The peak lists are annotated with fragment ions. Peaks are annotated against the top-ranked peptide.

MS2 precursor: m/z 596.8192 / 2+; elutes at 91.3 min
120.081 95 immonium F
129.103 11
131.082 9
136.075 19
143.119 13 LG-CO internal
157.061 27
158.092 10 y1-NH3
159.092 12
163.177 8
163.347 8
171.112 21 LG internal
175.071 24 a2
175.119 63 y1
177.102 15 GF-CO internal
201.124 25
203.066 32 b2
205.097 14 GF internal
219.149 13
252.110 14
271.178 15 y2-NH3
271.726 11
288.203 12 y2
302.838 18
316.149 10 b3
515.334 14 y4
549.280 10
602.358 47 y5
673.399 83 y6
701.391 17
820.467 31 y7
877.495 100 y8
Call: SDLGFASNIIR - very high
Modified residues: none
Backbone bonds with an ion: 8 of 10
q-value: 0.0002
Precursor neutral mass: 1191.624 Da
Cleavage: one end was not made by the enzyme

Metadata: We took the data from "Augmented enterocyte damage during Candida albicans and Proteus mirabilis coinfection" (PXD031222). Organisms in this study: Candida albicans and Proteus mirabilis HI4320. Experimental condition: strain: HI4320; medium: KBM cell culture medium; treatment: none (unconditioned medium); time: 5 h. Digest: trypsin. Acquisition instrument: Q Exactive HF.